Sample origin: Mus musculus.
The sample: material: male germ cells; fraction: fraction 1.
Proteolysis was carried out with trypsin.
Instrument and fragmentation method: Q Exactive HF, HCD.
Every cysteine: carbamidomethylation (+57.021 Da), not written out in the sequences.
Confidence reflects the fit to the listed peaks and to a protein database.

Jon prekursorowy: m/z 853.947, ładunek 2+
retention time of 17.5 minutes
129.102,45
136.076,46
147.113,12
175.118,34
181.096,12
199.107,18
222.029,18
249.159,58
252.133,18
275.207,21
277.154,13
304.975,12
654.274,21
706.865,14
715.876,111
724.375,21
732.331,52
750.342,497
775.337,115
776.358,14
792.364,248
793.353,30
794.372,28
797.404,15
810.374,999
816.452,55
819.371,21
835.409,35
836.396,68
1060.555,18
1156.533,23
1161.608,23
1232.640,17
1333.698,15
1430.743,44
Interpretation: IYPTATGEKEENVKK
Probability correct: 90%
Elemental formula: C75H123N19O26; Calculated monoisotopic mass: 1705.8887 Da; Matched intensity: 16%; Backbone bonds with an ion: 8 of 14; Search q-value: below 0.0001; From protein: Tyrosine-protein phosphatase non-receptor type 12 (Ptpn12, P35831); Residues: 47-61; Organism: Mus musculus; Neutral mass: 1705.879 Da
Fragment assignments:
- 147.113: y1 +K
- 275.207: y2 +K
- 1060.555: y9
- 1161.608: y10 +T
- 1232.640: y11 +A
- 1333.698: y12 +T
- 1430.743: y13 +P
- 715.876: y13(2+)
- 797.404: y14(2+) +Y
- 277.154: b2 +IY
- 129.102: y1-18
- 706.865: y13-18(2+)
- 249.159: a2
- 136.076: immonium Y